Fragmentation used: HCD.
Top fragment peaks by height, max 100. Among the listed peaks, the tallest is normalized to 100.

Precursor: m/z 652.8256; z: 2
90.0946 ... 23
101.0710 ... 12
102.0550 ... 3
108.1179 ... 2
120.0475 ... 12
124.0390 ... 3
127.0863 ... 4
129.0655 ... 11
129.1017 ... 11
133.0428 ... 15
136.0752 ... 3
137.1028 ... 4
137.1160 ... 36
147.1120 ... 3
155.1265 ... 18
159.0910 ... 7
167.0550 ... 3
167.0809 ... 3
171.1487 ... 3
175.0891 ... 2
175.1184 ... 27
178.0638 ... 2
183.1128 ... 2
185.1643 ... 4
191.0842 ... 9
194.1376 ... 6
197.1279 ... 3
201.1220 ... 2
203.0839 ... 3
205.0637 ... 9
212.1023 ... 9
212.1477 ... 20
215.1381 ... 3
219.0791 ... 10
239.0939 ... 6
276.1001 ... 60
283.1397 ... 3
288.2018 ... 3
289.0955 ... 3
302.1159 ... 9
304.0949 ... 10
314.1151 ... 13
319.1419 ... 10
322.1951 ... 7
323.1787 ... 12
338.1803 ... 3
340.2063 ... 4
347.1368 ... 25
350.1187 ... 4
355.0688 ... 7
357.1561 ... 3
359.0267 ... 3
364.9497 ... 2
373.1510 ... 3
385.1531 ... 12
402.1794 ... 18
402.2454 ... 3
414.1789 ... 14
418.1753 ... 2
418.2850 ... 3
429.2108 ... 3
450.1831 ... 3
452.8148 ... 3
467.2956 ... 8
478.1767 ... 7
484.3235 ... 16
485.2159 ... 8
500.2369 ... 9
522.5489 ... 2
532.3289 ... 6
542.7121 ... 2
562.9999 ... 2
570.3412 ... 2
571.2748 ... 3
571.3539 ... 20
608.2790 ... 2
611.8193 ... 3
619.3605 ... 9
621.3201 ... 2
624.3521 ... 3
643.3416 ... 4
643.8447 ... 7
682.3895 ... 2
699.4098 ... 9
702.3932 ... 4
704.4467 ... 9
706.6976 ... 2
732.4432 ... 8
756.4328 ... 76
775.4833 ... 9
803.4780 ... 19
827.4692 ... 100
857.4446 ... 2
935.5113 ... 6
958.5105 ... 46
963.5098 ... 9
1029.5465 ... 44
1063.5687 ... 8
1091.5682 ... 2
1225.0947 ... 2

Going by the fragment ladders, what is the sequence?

The precursor sits at m/z 652.8256 with charge 2+, so the neutral mass is 1303.637 Da.

Stepping through the y ions from the C-terminus, beginning from water plus a proton (19.018):
y1 175.1184: +156.1006 = R
y2 288.2018: +113.0834 = L/I
y4 484.3235: +196.1217 = a gap consistent with P + V
y5 571.3539: +87.0304 = S
y6 699.4098: +128.0559 = Q
y7 756.4328: +57.0230 = G
y8 827.4692: +71.0364 = A
y9 958.5105: +131.0413 = M
y10 1029.5465: +71.0360 = A
From the last y ion to the intact peptide (MH+): 275.10 = a gap consistent with M(+15.99) + Q

b series, read from the N-terminus, starting from a proton (1.007):
b ion 129.0655: +128.0582 = a gap consistent with Q, or A + G
b ion 276.1001: +147.0346 = M(+15.99)
b ion 347.1368: +71.0367 = A
b ion 478.1767: +131.0399 = M

These singly charged ions give only part of the sequence: <128.0582>M[Oxidation]AMAGQS<196.1217>LR. Any L could be I.

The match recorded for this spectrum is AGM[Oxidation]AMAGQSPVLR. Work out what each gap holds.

AG accounts for the 128.0582 gap (calc. 128.059).
PV accounts for the 196.1217 gap (calc. 196.121).
Its calculated mass is 1303.638 Da, and the precursor gives 1303.637.

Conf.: 0.99
What each peak is: 101.0710 [a2] | 129.0655 [b2] | 175.0891 [internal-AM-CO] | 175.1184 [y1] | 191.0842 [internal-M[Oxidation]A-CO] | 197.1279 [internal-PV] | 203.0839 [internal-AM] | 205.0637 [internal-GM[Oxidation]] | 212.1023 [b3-CH4SO] | 219.0791 [internal-M[Oxidation]A] | 276.1001 [b3] | 283.1397 [b4-CH4SO] | 288.2018 [y2] | 319.1419 [a4] | 347.1368 [b4] | 350.1187 [internal-M[Oxidation]AM] | 414.1789 [b5-CH4SO] | 450.1831 [a5] | 467.2956 [y4-NH3] | 478.1767 [b5] | 484.3235 [y4] | 485.2159 [b6-CH4SO] | 571.3539 [y5] | 682.3895 [y6-NH3] | 699.4098 [y6] | 756.4328 [y7] | 827.4692 [y8] | 958.5105 [y9] | 1029.5465 [y10]